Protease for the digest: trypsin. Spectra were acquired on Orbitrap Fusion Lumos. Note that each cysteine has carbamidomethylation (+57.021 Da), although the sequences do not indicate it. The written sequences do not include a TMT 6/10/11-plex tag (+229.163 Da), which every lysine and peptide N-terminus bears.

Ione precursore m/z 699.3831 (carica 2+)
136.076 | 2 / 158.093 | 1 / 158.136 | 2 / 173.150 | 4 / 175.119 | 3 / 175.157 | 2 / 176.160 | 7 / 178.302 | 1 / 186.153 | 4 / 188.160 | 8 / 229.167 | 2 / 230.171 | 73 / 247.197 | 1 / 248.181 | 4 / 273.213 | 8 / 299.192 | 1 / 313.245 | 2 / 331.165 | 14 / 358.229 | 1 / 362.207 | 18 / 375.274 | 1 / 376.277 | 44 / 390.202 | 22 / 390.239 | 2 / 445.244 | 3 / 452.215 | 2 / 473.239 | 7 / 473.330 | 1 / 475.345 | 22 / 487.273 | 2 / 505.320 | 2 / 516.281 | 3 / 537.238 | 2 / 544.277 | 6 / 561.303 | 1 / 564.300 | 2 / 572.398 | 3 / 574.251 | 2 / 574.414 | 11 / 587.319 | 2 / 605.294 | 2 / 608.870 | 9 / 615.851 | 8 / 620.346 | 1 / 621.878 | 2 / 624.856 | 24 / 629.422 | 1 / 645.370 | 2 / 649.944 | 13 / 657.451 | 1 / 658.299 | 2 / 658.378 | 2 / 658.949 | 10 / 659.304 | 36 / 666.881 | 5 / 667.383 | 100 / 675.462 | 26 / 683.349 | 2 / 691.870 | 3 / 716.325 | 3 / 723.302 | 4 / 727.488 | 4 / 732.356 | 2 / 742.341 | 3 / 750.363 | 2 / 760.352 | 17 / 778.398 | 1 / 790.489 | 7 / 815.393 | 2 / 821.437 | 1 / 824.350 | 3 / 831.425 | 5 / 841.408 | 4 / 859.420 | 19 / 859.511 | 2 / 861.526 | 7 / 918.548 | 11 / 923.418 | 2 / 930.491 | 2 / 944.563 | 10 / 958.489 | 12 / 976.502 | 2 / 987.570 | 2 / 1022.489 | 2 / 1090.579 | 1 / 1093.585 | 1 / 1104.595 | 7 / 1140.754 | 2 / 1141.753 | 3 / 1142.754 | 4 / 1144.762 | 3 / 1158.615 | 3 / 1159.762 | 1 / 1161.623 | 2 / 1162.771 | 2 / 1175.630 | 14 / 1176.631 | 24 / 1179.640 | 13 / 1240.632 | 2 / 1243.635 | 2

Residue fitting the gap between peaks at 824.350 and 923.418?
Here the gap is 99.068, a match for valine (V) with its residue mass of 99.068.

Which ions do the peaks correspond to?
230.171	cleaved tag
362.207	a1
376.277	y1
390.202	b1
473.239	b2-CH4SO
475.345	y2
537.238	b2
544.277	b3-CH4SO
574.414	y3
657.451	y4-H2O
659.304	b4-CH4SO
667.383	prec-CH4SO++
675.462	y4
723.302	b4
760.352	b5-CH4SO
790.489	y5
824.350	b5
859.420	b6-CH4SO
861.526	y6
923.418	b6
944.563	y7-CH4SO
958.489	b7-CH4SO
1022.489	b7

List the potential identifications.
CM(ox)ADTVVK - 99%

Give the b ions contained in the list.
b1, b2, b4, b5, b6 and b7.

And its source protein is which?
MICOS complex subunit Mic10 (Micos10, Q7TNS2), residues 13 to 20.

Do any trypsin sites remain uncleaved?
No, none.